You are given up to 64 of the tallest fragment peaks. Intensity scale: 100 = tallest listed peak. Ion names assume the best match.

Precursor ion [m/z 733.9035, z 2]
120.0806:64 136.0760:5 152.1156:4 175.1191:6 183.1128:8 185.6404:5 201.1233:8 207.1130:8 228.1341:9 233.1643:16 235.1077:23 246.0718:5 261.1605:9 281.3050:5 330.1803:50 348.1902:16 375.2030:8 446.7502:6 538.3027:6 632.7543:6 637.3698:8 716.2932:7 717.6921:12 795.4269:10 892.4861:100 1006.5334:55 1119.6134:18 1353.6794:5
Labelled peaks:
120.0806 → immonium F
136.0760 → immonium Y
175.1191 → y1
183.1128 → b2-H2O
201.1233 → b2
207.1130 → internal-SF-CO
228.1341 → internal-IN
233.1643 → internal-FI-CO
235.1077 → internal-SF
261.1605 → internal-FI
330.1803 → b3-H2O
348.1902 → b3
375.2030 → internal-FIN
446.7502 → y8++
538.3027 → y4
637.3698 → y5
795.4269 → y7
892.4861 → y8
1006.5334 → y9
1119.6134 → y10
Candidates:
1) ISFINPSAVSYIR, probability 99%
Calculated monoisotopic mass: 1465.7929 Da | Precursor mass error: -0.3 ppm | Share of listed intensity explained: 90% | Taxon: Dictyostelium discoideum | Observed mass: 1465.792 Da | Order not shown by the fragments: I1-S2, S7-A8, S10-I12

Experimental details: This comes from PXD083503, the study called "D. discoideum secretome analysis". The sample was obtained from Dictyostelium discoideum. Sample conditions: material: culture supernatant (secretome); treatment: starvation; time: 6 h; medium: phosphate buffer-sorbitol with 100 µM CaCl2. Digest: trypsin. The data come from Q Exactive.